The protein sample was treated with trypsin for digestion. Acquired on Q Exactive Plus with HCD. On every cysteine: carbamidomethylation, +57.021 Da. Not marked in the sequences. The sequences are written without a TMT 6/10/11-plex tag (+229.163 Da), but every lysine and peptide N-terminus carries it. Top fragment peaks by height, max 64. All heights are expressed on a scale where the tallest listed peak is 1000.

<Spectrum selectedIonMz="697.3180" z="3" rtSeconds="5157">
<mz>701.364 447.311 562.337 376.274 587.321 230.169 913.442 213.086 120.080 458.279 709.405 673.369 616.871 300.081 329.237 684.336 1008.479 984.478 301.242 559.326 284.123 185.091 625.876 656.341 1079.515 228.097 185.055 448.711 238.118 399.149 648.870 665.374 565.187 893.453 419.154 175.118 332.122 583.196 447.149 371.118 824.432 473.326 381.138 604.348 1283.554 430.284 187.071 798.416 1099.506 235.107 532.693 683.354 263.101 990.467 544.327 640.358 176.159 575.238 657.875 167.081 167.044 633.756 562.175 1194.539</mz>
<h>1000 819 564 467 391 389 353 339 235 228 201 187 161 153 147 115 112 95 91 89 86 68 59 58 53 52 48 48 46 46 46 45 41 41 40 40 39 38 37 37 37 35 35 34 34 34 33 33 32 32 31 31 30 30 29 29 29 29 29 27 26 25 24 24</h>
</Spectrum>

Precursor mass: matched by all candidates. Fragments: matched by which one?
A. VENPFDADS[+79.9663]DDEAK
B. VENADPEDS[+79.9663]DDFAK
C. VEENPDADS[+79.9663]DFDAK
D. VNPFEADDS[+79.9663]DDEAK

Option C: VEENPDADS[+79.9663]DFDAK. How many b and y ions match? 4 for A, 8 for B, 13 for C and 3 for D.

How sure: 99%
Peak annotations:
701.364: b4
447.311: y2
562.337: y3
376.274: y1
587.321: b3
230.169: tag ion
913.442: b6
213.086: PD internal
120.080: F immonium
458.279: b2
709.405: y4
673.369: a4
329.237: b1
684.336: b4-NH3
1008.479: y7-H3PO4
984.478: b7
301.242: a1
559.326: a3
284.123: PDA internal
185.091: PD-CO internal
1079.515: y8-H3PO4
399.149: PDAD internal
893.453: y6-H3PO4
824.432: y5
1283.554: b10-H3PO4
430.284: a2
187.071: DA internal
798.416: b5
1099.506: b8
235.107: DF-CO internal
683.354: b4-H2O
263.101: DF internal
544.327: y3-H2O
1194.539: y9-H3PO4